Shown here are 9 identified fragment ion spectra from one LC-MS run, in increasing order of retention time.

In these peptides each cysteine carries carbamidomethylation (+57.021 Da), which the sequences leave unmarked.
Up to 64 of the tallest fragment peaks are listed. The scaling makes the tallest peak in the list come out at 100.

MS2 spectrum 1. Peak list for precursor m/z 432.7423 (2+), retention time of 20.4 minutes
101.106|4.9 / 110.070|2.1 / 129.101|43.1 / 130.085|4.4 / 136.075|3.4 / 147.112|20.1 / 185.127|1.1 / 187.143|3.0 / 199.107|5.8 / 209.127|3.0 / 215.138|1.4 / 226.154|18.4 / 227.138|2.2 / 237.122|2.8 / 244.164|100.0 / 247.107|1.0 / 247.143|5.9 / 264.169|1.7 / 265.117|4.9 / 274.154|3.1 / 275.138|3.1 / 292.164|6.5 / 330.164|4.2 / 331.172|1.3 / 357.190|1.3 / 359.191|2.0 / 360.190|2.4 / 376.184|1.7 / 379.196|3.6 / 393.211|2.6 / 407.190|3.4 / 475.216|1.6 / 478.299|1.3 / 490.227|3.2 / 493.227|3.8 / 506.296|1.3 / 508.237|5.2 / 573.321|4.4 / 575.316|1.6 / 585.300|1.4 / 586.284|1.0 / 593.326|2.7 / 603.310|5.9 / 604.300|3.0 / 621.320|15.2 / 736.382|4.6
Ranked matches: {"KYTIDPK": "99%"}
Precursor mass error: -6.0 ppm | Protein match: DNA polymerase III subunit delta (Fjoh_2918, A5FFT7)
Labelled peaks:
- y1, 147.112
- y2, 244.164
- y3, 359.191
- y5, 573.321
- y6, 736.382
- b2, 292.164
- b3, 393.211
- b4, 506.296
- b5, 621.320
- y1-H2O, 129.101
- y1-NH3, 130.085
- y2-H2O, 226.154
- y2-NH3, 227.138
- b2-H2O, 274.154
- b2-NH3, 275.138
- b3-NH3, 376.184
- b5-H2O, 603.310
- b5-NH3, 604.300
- a1, 101.106
- a2, 264.169
- a4, 478.299
- a5, 593.326
- int. TI-CO, 187.143
- int. TI, 215.138
- int. YT-CO, 237.122
- int. YT-H2O, 247.107
- int. YT, 265.117
- int. TID, 330.164
- int. YTID, 493.227
- Y immonium, 136.075

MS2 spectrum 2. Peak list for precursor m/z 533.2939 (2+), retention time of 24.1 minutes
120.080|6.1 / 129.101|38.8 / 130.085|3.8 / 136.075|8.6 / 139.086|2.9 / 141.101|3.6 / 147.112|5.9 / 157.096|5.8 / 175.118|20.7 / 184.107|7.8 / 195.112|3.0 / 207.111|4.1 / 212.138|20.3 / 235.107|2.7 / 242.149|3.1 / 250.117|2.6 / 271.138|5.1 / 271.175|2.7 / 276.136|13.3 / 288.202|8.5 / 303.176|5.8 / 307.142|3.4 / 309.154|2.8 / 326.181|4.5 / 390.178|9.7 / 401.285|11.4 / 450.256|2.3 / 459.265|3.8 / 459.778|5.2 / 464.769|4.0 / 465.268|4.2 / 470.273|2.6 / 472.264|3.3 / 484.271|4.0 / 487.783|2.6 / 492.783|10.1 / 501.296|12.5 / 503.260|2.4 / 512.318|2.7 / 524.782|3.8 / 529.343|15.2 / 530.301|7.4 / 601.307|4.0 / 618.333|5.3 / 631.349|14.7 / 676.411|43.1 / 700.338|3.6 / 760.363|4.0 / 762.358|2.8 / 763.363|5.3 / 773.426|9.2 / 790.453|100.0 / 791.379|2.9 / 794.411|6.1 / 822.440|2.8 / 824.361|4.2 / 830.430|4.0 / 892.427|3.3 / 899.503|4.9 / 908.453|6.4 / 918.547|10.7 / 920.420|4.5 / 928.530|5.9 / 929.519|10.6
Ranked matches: {"M[Oxidation]KNFQIIR": "99%"}
Precursor mass error: -6.4 ppm | Protein match: Molybdopterin dehydrogenase, FAD-binding (Fjoh_4201, A5FC65)
Labelled peaks:
- y1, 175.118
- y2, 288.202
- y3, 401.285
- y4, 529.343
- y5, 676.411
- y6, 790.453
- y7, 918.547
- y7^2+, 459.778
- b2, 276.136
- b3, 390.178
- y2-NH3, 271.175
- y4-NH3, 512.318
- y6-NH3, 773.426
- b2-CH4SO, 212.138
- b3-CH4SO, 326.181
- b5-CH4SO, 601.307
- parent-CH4SO^2+, 501.296
- parent-NH3^2+, 524.782
- int. QI, 242.149
- int. NFQI, 503.260
- F immonium, 120.080

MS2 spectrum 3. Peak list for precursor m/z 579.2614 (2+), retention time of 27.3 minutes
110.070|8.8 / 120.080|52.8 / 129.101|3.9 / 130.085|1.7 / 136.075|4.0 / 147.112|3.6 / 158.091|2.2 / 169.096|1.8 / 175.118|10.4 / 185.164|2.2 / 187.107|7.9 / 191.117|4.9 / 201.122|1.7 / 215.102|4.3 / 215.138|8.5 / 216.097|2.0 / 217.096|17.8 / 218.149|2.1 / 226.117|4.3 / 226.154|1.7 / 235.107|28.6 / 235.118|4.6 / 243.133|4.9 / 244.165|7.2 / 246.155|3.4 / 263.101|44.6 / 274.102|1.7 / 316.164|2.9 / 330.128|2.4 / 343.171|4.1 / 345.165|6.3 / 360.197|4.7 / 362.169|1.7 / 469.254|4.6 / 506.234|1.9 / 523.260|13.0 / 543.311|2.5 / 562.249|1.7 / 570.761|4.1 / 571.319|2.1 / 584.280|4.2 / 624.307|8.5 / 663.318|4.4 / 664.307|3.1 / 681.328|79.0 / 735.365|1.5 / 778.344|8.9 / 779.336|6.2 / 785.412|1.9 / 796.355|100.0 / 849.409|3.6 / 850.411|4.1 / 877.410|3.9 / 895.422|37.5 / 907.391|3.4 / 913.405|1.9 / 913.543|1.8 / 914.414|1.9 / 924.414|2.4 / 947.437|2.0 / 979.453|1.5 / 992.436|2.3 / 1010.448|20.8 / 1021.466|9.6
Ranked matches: {"FDVDGTYNAR": "99%"}
Precursor mass error: -5.7 ppm | Protein match: GAF domain-containing protein (Fjoh_4927, A5FA41)
Labelled peaks:
- y1, 175.118
- y2, 246.155
- y3, 360.197
- y4, 523.260
- y5, 624.307
- y6, 681.328
- y7, 796.355
- y8, 895.422
- y9, 1010.448
- b2, 263.101
- b3, 362.169
- y1-NH3, 158.091
- y3-NH3, 343.171
- y4-NH3, 506.234
- y6-H2O, 663.318
- y6-NH3, 664.307
- y7-H2O, 778.344
- y8-H2O, 877.410
- y9-H2O, 992.436
- a2, 235.107
- int. DV-CO, 187.107
- int. DV, 215.102
- int. DGT, 274.102
- int. DVD, 330.128
- F immonium, 120.080
- Y immonium, 136.075

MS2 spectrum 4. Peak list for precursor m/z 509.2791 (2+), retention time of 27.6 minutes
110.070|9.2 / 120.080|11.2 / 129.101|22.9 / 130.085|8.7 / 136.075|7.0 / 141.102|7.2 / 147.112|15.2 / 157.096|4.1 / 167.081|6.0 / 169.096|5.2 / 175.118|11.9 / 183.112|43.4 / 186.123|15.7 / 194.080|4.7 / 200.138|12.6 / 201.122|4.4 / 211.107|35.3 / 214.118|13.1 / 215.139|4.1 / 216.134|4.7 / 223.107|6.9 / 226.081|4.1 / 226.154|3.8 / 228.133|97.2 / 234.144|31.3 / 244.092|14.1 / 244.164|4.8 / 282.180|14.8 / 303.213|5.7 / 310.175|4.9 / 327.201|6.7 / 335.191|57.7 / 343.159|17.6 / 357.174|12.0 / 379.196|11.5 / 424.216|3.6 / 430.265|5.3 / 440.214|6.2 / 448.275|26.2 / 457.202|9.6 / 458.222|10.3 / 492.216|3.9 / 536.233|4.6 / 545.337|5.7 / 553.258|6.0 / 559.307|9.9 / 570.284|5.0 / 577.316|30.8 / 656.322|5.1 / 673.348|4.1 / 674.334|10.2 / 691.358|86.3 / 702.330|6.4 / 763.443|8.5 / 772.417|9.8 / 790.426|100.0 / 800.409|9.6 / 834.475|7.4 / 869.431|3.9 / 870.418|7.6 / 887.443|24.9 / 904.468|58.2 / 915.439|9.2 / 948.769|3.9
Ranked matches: {"LNVNELTSK": "99%"}
Precursor mass error: -6.5 ppm | Protein match: Nucleoside phosphorylase-like protein (Fjoh_3241, A5FEW2)
Labelled peaks:
- y1, 147.112
- y2, 234.144
- y3, 335.191
- y4, 448.275
- y5, 577.316
- y6, 691.358
- y7, 790.426
- y8, 904.468
- b2, 228.133
- b3, 327.201
- b5, 570.284
- y1-H2O, 129.101
- y1-NH3, 130.085
- y2-H2O, 216.134
- y4-H2O, 430.265
- y5-H2O, 559.307
- y6-H2O, 673.348
- y6-NH3, 674.334
- y7-H2O, 772.417
- y8-NH3, 887.443
- b2-NH3, 211.107
- b3-NH3, 310.175
- b4-NH3, 424.216
- b5-NH3, 553.258
- a2, 200.138
- int. NV-CO, 186.123
- int. NV, 214.118
- int. LT, 215.139
- int. NE-H2O, 226.081
- int. NE, 244.092
- int. VNE, 343.159
- int. NEL, 357.174
- int. NVNE, 457.202
- int. NELT, 458.222

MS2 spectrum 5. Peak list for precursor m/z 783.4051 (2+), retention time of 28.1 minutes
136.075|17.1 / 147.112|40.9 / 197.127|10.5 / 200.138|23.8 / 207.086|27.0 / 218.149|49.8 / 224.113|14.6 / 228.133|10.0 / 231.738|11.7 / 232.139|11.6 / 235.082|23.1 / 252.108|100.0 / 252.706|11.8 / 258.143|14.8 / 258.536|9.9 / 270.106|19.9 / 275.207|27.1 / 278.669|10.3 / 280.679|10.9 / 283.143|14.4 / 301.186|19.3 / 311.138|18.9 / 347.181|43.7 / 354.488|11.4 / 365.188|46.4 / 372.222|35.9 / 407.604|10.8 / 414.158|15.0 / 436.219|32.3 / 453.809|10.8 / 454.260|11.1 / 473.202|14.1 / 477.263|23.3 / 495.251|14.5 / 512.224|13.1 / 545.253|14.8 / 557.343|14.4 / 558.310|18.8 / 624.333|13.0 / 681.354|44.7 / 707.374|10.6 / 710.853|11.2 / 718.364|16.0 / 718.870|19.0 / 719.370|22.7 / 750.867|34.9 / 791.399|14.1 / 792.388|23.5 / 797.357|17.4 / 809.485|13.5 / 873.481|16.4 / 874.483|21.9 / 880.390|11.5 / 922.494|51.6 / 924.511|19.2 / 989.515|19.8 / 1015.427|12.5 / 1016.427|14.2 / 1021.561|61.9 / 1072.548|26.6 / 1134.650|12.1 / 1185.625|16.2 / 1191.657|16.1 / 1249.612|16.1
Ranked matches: {"ASESGIVIQGFSDKK": "99%"}
Precursor mass error: -9.0 ppm | Protein match: Candidate polygalacturonase Glycoside hydrolase family 28 (Fjoh_4247, A5FC11)
Labelled peaks:
- y1, 147.112
- y2, 275.207
- y4, 477.263
- y5, 624.333
- y6, 681.354
- y8, 922.494
- y9, 1021.561
- y10, 1134.650
- y11, 1191.657
- b6, 545.253
- y3-H2O, 372.222
- y7-H2O, 791.399
- y7-NH3, 792.388
- b3-H2O, 270.106
- b5-H2O, 414.158
- int. SGI, 258.143

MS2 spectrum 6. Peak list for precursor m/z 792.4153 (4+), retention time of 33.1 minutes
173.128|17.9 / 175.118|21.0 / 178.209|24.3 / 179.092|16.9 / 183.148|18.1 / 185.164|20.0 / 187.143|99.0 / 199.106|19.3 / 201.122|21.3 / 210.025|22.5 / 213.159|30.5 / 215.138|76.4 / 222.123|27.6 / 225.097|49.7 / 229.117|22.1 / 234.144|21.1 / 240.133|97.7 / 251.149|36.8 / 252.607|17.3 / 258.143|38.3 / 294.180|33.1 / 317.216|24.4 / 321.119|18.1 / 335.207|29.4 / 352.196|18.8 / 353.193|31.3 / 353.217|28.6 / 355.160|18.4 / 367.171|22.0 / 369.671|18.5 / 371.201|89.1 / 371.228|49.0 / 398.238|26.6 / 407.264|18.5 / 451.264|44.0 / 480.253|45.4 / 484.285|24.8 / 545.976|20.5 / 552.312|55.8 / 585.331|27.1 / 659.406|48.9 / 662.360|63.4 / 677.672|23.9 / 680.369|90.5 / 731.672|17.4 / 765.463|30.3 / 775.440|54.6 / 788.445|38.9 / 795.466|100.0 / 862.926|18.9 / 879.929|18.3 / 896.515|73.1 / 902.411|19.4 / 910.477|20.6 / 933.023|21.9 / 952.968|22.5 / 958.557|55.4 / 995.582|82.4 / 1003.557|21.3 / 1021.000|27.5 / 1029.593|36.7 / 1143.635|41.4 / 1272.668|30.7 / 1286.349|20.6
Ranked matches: {"EKLVESM[Oxidation]KDVVSHEFFHIVTPLTIHSK": "90%"}
Precursor mass error: -6.7 ppm | Protein match: Peptidase family M61 domain protein (Fjoh_2360, A5FHC7)
Labelled peaks:
- y2, 234.144
- y3, 371.201
- y4, 484.285
- y5, 585.331
- y7, 795.466
- y7^2+, 398.238
- y8, 896.515
- y9, 995.582
- b2, 258.143
- b3, 371.228
- y3-H2O, 353.193
- b2-H2O, 240.133
- b3-H2O, 353.217
- int. TIH, 352.196
- int. HIVT, 451.264

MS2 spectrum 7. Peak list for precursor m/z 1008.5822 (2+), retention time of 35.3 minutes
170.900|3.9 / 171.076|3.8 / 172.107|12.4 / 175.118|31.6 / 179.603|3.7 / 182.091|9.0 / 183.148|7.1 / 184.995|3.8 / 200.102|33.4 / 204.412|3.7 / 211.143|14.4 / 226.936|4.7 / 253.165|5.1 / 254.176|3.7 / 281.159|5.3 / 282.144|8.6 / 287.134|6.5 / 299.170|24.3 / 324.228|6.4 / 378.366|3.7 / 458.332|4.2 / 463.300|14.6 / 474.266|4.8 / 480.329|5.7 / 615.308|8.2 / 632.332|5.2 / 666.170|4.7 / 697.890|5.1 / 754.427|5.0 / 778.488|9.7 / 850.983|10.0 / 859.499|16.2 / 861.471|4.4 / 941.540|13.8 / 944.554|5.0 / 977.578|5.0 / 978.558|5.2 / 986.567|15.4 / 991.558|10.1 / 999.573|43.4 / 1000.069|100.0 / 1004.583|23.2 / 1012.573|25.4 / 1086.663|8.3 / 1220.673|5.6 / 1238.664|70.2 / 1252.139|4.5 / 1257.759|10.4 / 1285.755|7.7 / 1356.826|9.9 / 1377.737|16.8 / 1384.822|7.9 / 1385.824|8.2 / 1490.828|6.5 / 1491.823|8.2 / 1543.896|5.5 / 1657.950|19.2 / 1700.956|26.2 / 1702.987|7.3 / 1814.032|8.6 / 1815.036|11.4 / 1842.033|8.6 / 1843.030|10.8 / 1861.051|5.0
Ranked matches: {"QAVPLIRPEAPIVGTGLER": "99%"}
Precursor mass error: -1.4 ppm | Protein match: DNA-directed RNA polymerase subunit beta (rpoB, A5FIJ3)
Labelled peaks:
- y1, 175.118
- y4, 474.266
- y6, 632.332
- y9, 941.540
- y10, 1012.573
- y12, 1238.664
- y13^2+, 697.890
- y14^2+, 754.427
- y16^2+, 859.499
- y18^2+, 944.554
- b2, 200.102
- b3, 299.170
- b7, 778.488
- b9, 1004.583
- b12, 1285.755
- b13, 1384.822
- b18, 1842.033
- y2-NH3, 287.134
- y6-NH3, 615.308
- y13-NH3, 1377.737
- y14-NH3, 1490.828
- y16-NH3, 1700.956
- y16-NH3^2+, 850.983
- b2-H2O, 182.091
- b3-H2O, 281.159
- b3-NH3, 282.144
- b9-H2O, 986.567
- a2, 172.107
- a12, 1257.759
- a13, 1356.826
- a18, 1814.032
- parent-H2O^2+, 999.573
- parent-NH3^2+, 1000.069
- int. PL-CO, 183.148
- int. PL, 211.143
- int. PLI, 324.228
- int. PLIR, 480.329
- b13 iso1, 1385.824
- y14-NH3 iso1, 1491.823
- a18 iso1, 1815.036
- b18 iso1, 1843.030

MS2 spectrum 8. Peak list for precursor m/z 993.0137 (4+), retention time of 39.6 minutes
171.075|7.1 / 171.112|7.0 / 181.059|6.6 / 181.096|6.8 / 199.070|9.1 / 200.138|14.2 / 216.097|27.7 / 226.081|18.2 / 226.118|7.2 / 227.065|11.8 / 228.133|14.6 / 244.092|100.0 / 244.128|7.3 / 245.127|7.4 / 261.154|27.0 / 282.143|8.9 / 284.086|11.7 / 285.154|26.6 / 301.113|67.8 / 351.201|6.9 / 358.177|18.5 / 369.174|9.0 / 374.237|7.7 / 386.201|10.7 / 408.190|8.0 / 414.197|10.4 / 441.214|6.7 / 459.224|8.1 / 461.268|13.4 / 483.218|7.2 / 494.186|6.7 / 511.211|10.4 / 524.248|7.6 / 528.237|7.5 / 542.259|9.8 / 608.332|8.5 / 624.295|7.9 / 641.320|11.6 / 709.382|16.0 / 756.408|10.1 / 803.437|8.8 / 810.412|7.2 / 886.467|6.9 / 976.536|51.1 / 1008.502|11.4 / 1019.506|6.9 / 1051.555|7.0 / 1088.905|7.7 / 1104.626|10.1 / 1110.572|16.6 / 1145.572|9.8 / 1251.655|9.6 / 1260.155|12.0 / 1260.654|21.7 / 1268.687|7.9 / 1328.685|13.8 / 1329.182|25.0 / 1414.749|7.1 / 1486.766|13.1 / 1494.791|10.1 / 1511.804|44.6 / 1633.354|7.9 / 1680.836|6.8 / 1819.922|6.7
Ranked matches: {"NEGINLPM[Oxidation]ITTLHGTDITLVGNHPFYKPAVTFSINK": "90%"}
Precursor mass error: -6.3 ppm | Protein match: Candidate alpha-glycosyltransferase Glycosyltransferase family 4 (Fjoh_4580, A5FB42)
Labelled peaks:
- y2, 261.154
- y3, 374.237
- y4, 461.268
- y5, 608.332
- y6, 709.382
- y9, 976.536
- y10, 1104.626
- y12, 1414.749
- y13, 1511.804
- y13^2+, 756.408
- y16, 1819.922
- y23^2+, 1260.155
- y24^2+, 1328.685
- b2, 244.092
- b3, 301.113
- b4, 414.197
- b5, 528.237
- b6, 641.320
- y2-NH3, 244.128
- y13-NH3, 1494.791
- y23-NH3^2+, 1251.655
- b2-H2O, 226.081
- b2-NH3, 227.065
- b3-NH3, 284.086
- b5-NH3, 511.211
- b6-NH3, 624.295
- a2, 216.097
- a4, 386.201
- int. GI, 171.112
- int. IN-CO, 200.138
- int. IN, 228.133
- int. PF, 245.127
- int. GIN, 285.154
- int. LPM[Oxidation], 358.177
- int. PFY, 408.190
- int. PM[Oxidation]IT, 459.224
- y23^2+ iso1, 1260.654
- y24^2+ iso1, 1329.182

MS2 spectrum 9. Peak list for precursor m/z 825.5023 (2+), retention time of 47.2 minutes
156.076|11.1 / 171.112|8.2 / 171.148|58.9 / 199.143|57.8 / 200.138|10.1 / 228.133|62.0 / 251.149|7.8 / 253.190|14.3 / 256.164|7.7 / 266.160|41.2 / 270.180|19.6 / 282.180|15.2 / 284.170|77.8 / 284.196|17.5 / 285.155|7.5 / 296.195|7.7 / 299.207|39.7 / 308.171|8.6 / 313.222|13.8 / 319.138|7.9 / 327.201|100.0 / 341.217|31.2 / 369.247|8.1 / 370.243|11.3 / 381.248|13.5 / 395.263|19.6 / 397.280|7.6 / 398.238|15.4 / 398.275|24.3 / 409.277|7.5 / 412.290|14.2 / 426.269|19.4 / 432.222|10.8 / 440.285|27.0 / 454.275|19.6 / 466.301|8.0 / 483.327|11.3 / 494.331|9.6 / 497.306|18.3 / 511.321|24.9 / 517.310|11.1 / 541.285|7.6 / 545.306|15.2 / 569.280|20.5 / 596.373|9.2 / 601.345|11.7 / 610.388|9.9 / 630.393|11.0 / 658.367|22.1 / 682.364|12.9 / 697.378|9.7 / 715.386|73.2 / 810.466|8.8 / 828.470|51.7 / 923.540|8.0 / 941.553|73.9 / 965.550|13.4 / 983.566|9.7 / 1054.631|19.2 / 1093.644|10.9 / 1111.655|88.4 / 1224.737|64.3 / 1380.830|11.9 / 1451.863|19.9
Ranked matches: {"VVAGVLGILLGGFGIHK": "99%"}
Precursor mass error: -7.8 ppm | Protein match: TM2 domain containing protein+B7201 (Fjoh_0837, A5FLQ5)
Labelled peaks:
- y2, 284.170
- y4, 454.275
- y5, 601.345
- y6, 658.367
- y7, 715.386
- y8, 828.470
- y9, 941.553
- y10, 1054.631
- y11, 1111.655
- y12, 1224.737
- y14, 1380.830
- y15, 1451.863
- b2, 199.143
- b3, 270.180
- b4, 327.201
- b5, 426.269
- b7, 596.373
- y2-H2O, 266.160
- a2, 171.148
- a4, 299.207
- a5, 398.275
- int. VA, 171.112
- int. VAG, 228.133
- int. IH, 251.149
- int. LGI, 284.196
- int. GIH, 308.171
- int. GGFG, 319.138
- int. AGVL, 341.217
- int. LGIL, 397.280

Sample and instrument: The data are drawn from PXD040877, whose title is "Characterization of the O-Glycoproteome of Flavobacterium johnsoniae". Organism: Flavobacterium johnsoniae UW101. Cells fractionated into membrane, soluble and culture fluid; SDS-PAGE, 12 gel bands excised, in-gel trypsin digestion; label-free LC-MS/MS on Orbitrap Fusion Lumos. enzyme=trypsin. Instrument for these spectra: Orbitrap Fusion Lumos.